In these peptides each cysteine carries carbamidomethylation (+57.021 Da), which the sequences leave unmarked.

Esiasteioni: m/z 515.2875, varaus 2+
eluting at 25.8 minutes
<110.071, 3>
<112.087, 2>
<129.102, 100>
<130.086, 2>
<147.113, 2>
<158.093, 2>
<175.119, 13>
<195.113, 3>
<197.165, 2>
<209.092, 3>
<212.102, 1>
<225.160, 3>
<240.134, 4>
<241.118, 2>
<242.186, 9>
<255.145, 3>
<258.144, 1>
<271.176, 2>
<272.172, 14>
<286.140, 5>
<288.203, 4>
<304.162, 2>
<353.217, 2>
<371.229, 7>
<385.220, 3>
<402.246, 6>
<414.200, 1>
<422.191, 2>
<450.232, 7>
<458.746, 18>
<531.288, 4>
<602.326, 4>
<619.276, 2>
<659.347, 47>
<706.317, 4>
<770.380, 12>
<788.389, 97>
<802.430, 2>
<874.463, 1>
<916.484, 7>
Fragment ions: y1 (175.12), y2 (288.20), y3 (402.25), y4 (531.29), y5 (602.33), y6 (659.35), y7 (788.39), y8 (916.48), y8++ (458.75), b2 (242.19), b3 (371.23), y1-NH3 (158.09), y2-NH3 (271.18), y3-NH3 (385.22), y7-H2O (770.38), y8-NH3++ (450.23), b2-NH3 (225.16), b3-H2O (353.22), int(KE-H2O) (240.13), int(KE) (258.14), imm(R-NH3) (112.09)
Matches:
1. LKEGAENLR [moderate, 70%]
2. IKEGAENLR [very low, 25%]

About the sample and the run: organism=Homo sapiens. Recorded for this sample: clinical group: histologically normal; time: adult; material: CD8+ T cells; extract: SDS-PAGE gel protein fractionation; method: gel fractionation, LTQ Orbitrap Elite; fraction: 07. The peptides result from digestion with trypsin. Fragmentation was carried out by HCD.